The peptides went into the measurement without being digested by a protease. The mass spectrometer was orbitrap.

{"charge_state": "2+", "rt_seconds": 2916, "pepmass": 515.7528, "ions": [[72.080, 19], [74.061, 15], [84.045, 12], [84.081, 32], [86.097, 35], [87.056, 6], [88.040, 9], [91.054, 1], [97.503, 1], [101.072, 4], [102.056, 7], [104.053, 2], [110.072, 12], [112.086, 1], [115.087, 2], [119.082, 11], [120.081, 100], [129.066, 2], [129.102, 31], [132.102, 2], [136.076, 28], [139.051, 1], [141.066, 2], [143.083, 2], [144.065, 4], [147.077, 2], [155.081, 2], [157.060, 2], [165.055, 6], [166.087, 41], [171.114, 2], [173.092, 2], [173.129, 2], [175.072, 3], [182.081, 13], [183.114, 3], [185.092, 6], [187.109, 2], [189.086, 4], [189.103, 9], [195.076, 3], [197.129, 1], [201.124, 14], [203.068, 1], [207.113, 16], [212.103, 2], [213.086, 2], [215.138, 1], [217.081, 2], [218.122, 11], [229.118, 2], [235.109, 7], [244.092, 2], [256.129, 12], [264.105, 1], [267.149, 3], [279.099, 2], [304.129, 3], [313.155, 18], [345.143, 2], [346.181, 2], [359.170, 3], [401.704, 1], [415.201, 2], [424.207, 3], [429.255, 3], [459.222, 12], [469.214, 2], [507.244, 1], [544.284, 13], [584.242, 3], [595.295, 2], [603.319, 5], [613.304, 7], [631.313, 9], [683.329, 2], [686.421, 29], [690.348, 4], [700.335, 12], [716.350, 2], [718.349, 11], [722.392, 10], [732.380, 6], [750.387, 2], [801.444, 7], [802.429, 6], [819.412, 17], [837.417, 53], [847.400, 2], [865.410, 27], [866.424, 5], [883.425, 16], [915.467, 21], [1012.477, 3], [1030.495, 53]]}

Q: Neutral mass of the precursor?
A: 1029.491 Da, from (m/z − 1.00728) × 2.

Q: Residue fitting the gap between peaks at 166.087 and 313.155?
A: Gap of 147.068 observed, consistent with residue mass 147.068 for phenylalanine (F).

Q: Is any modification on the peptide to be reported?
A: Modifications to report: none.

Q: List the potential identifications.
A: DSRGKSSFF
Reliability: 0.99
Competing matches: none

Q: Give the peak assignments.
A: 120.081 imm. F, 1030.495 prec, 837.417 a8, 166.087 y1, 84.081 imm. K-17, 865.410 b8, 915.467 y8, 313.155 y2, 544.284 b5, 700.335 b7-18, 718.349 b7, 631.313 b6, 88.040 a1, 613.304 b6-18, 603.319 a6, 359.170 b3, 424.207 b8-18^2, 429.255 int(SRGK), 175.072 a2, 847.400 b8-18, 469.214 y4-18, 203.068 b2, 112.086 imm. R-17, 507.244 prec-17^2